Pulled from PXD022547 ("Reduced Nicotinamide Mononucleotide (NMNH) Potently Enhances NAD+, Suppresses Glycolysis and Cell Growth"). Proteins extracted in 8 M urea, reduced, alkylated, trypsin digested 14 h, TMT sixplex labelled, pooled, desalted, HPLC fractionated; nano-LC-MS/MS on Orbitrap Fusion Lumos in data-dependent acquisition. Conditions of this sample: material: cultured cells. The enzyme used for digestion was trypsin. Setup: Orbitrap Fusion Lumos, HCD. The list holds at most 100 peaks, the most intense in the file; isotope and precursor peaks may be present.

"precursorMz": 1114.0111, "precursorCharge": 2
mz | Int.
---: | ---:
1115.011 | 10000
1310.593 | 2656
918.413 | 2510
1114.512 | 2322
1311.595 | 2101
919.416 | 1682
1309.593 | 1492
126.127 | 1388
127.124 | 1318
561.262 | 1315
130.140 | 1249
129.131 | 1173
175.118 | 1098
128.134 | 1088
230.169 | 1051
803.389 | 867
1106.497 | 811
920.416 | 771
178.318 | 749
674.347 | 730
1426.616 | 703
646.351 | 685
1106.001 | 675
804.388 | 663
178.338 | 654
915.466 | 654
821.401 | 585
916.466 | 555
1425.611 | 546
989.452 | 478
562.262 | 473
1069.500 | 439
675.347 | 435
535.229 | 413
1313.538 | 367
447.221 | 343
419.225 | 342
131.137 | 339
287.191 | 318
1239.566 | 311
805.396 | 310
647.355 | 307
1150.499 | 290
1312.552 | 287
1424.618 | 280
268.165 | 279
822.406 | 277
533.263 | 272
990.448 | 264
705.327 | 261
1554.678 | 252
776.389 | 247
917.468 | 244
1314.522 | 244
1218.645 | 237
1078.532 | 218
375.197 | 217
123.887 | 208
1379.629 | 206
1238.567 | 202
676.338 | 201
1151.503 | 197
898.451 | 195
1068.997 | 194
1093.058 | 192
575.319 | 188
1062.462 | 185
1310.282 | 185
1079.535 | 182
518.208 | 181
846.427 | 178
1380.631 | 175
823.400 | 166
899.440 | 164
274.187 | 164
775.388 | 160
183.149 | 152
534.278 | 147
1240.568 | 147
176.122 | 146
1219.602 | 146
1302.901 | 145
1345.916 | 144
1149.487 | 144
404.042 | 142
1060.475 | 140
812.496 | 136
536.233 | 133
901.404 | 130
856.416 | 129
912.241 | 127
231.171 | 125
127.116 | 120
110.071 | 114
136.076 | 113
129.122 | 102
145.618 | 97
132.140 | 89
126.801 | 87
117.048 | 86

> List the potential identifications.
(+229.16)-GC(+57.02)NIEN(+0.98)AC(+57.02)YPLGIC(+57.02)AER [0.99]

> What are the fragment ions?
- b6, 918.413
- b6+i, 919.416
- y11, 1309.593
- tag reporter, 126.127
- tag reporter, 127.124
- b3, 561.262
- tag reporter, 130.140
- tag reporter, 129.131
- y1, 175.118
- tag reporter, 128.134
- tag ion, 230.169
- b5, 803.389
- b6+2i, 920.416
- b4, 674.347
- a4, 646.351
- b5+i, 804.388
- y8, 915.466
- y8+i, 916.466
- b7, 989.452
- b3+i, 562.262
- b4+i, 675.347
- y4, 535.229
- b2, 447.221
- a2, 419.225
- tag reporter, 131.137
- b1, 287.191
- b5+2i, 805.396
- a4+i, 647.355
- b9, 1312.552
- y12, 1424.618
- internal-PLG, 268.165
- a3, 533.263
- b7+i, 990.448
- y6, 705.327
- y8+2i, 917.468
- y9, 1078.532
- y3, 375.197
- y10, 1238.567
- y8-NH3, 898.451
- y9+i, 1079.535
- y4-NH3, 518.208
- a5, 775.388
- y1+i, 176.122
- b8, 1149.487
- y4+i, 536.233
- tag ion+i, 231.171
- immonium Y, 136.076
- tag reporter+i, 132.140

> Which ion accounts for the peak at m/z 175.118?
The m/z 175.118 peak is y1, meaning the last residue (R), charge 1+.

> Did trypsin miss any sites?
It has none.

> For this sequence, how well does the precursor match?
Error +0.3 ppm vs. calculated m/z 1114.0108.

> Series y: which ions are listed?
y1, y3, y4, y6, y8, y9, y10, y11 and y12.